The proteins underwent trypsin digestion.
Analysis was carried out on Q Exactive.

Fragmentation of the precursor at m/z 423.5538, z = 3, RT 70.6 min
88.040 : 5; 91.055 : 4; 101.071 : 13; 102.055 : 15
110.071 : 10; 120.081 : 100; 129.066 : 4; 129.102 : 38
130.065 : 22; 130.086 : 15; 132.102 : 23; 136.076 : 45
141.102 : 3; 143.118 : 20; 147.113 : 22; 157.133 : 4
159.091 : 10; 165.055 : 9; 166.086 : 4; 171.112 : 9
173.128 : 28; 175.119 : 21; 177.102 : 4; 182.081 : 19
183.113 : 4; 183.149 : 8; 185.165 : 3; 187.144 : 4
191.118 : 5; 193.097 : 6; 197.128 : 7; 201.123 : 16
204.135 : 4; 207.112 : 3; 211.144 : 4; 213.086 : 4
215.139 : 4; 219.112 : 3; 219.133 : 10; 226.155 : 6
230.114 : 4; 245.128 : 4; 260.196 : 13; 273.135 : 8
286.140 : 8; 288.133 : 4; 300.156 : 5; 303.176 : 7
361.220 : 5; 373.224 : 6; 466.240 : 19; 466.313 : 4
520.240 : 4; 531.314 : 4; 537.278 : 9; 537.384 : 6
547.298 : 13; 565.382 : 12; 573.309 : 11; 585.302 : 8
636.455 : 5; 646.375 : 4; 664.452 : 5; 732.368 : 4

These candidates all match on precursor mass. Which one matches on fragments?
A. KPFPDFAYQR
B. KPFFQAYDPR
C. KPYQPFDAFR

It is A, KPFPDFAYQR.

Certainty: 0.99
Fragment annotation: 88.040 -> imm. D, 101.071 -> imm. Q, 120.081 -> imm. F, 136.076 -> imm. Y, 175.119 -> y1, 226.155 -> b2, 303.176 -> y2, 373.224 -> b3, 466.240 -> y3, 537.278 -> y4, 585.302 -> b5, 732.368 -> b6